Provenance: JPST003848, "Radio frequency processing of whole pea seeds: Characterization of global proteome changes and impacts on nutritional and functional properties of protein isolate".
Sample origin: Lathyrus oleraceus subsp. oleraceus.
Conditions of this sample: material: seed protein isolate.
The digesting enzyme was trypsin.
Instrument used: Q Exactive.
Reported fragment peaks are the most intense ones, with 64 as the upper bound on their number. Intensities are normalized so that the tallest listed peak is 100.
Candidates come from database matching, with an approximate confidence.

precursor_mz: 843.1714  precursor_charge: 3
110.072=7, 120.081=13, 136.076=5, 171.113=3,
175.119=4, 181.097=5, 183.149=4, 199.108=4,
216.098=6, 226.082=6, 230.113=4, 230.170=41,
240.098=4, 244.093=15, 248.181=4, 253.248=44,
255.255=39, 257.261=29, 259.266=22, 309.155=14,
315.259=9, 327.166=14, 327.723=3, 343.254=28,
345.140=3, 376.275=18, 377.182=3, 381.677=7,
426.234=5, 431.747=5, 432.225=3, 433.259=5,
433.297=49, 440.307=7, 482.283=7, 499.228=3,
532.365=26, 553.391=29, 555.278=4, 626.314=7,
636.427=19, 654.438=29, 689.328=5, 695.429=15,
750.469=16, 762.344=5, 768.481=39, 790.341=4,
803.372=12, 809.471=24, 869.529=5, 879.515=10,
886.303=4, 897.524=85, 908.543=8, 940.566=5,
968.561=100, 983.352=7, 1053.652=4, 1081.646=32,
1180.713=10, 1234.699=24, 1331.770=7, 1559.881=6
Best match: [+229.1629]-LPLTNEAIVIPTQVNYVGK[+229.1629], 0.99
Formula: C111[13C]8H197N25[15N]2O32
Calculated monoisotopic mass: 2526.4827 Da
Error: +3.8 ppm
Explained intensity: 74%
Bonds covered: 16 of 18
Source protein: Peptidase M16C associated domain-containing protein (KIW84_046508, A0A9D4XR61)
Organism: Pisum sativum
Annotated peaks:
376.275: y(1) +K[+229.1629]
433.297: y(2) +G
532.365: y(3) +V
695.429: y(4) +Y
809.471: y(5) +N
908.543: y(6) +V
1234.699: y(9) +PTQ
343.254: b(1) +[+229.1629]-L
440.307: b(2) +P
553.391: b(3) +L
654.438: b(4) +T
768.481: b(5) +N
897.524: b(6) +E
968.561: b(7) +A
1081.646: b(8) +I
1180.713: b(9) +V
636.427: b(4)-H2O
750.469: b(5)-H2O
879.515: b(6)-H2O
315.259: a(1)
869.529: a(6)
940.566: a(7)
1053.652: a(8)
171.113: int. PT-CO
181.097: int. PT-H2O
199.108: int. PT
216.098: int. TN
226.082: int. NE-H2O
230.113: int. TQ
244.093: int. NE
309.155: int. PTQ-H2O
327.166: int. PTQ
345.140: int. TNE
377.182: int. VNY
426.234: int. PLTN
555.278: int. PLTNE
626.314: int. PLTNEA
136.076: immonium Y
230.170: whole tag